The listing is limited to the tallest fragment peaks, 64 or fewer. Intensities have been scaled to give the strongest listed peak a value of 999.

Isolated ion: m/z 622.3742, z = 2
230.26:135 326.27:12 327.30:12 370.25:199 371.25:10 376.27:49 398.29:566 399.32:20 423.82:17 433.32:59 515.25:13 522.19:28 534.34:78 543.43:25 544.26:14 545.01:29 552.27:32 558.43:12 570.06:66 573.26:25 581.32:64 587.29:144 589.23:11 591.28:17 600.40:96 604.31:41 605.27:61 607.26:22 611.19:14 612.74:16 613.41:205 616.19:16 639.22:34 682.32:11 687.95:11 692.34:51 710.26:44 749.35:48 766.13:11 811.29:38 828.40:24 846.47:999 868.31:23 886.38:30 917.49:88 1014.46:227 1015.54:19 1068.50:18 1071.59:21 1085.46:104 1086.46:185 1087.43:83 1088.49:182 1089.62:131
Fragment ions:
ion	m/z
y1	376.27
y2	433.32
y4	605.27
y6	749.35
y7	846.47
y8	917.49
b2	398.29
b4	552.27
b5	639.22
b6	710.26
b7	811.29
b8	868.31
y4-H2O	587.29
y7-H2O	828.40
a2	370.25
prec-H2O++	613.41
b2 13C	399.32
Potential peptides: {"[TMT6plex]-PAPGSATGK[TMT6plex]": 0.99}
Formula: C49[13C]8H96N12[15N]2O16
Monoisotopic mass: 1242.7338 Da
Bonds covered: 8 of 8
Protein match: Ankyrin-2 (Ank2, Q8C8R3)
Organism: Mus musculus
Stretches of unproven order: none

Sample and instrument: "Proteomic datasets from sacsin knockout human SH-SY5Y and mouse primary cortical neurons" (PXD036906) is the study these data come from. Organism(s): Mus musculus. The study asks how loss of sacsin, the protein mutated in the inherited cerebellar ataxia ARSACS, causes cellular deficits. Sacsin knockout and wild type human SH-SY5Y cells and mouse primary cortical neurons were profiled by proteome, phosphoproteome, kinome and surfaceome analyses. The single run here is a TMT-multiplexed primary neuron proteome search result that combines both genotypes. Proteolytic enzyme: trypsin. The fragmentation method was CID. Fragment m/z values are accurate only to about 0.5.